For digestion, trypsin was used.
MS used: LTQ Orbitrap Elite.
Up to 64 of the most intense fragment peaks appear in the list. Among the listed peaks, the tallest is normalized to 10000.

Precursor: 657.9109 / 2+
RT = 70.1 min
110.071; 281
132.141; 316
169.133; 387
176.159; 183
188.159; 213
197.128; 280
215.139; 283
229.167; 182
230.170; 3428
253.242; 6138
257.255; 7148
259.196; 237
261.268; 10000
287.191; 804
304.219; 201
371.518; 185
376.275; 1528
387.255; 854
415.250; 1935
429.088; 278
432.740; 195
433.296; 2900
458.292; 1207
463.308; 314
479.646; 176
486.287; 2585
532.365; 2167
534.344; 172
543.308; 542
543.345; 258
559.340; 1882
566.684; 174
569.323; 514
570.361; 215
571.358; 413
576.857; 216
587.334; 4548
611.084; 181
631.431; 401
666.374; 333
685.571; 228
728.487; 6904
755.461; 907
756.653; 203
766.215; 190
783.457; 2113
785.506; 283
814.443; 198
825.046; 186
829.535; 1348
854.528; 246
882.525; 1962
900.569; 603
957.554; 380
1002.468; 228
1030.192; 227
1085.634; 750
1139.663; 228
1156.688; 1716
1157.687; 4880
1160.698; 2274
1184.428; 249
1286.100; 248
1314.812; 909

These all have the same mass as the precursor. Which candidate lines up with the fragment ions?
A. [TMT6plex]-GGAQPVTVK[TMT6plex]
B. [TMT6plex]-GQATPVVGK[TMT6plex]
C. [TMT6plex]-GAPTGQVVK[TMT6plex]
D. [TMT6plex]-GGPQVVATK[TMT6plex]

[TMT6plex]-GQATPVVGK[TMT6plex] (B).

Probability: 99%
Fragment matches: 169.133: PV-CO internal | 197.128: PV internal | 230.170: cleaved tag | 259.196: a1 | 287.191: b1 | 376.275: y1 | 387.255: a2 | 415.250: b2 | 433.296: y2 | 458.292: a3 | 486.287: b3 | 532.365: y3 | 559.340: a4 | 569.323: b4-H2O | 587.334: b4 | 631.431: y4 | 666.374: b5-H2O | 728.487: y5 | 755.461: a6 | 783.457: b6 | 829.535: y6 | 854.528: a7 | 882.525: b7 | 900.569: y7 | 1314.812: prec